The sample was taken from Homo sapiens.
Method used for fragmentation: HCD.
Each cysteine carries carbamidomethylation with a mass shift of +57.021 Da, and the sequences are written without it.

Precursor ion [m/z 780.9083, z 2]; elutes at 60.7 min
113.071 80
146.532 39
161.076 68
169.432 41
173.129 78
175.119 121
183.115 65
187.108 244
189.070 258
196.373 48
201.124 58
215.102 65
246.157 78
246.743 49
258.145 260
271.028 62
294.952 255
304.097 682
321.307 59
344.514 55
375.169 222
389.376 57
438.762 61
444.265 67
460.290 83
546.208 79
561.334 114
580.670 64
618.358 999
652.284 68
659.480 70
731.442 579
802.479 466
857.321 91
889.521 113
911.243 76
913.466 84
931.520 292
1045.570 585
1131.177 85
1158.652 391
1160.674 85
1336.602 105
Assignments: 161.076 (a2), 175.119 (y1), 187.108 (internal DV-CO), 189.070 (b2), 215.102 (internal DV), 246.157 (y2), 304.097 (b3), 460.290 (y4), 561.334 (y5), 618.358 (y6), 731.442 (y7), 802.479 (y8), 931.520 (y9), 1045.570 (y10), 1158.652 (y11)
Peptide call: GMDVLNEAIGTLTAR - very high, 99%
Molecular formula: C65H113N19O23S
Theoretical neutral mass: 1559.7977 Da
Precursor mass error: +2.8 ppm
Intensity explained: 67%
Source protein: Amyloid-beta A4 precursor protein-binding family B member 3 (APBB3, O95704)
Position in protein: 306-320
Taxon: Homo sapiens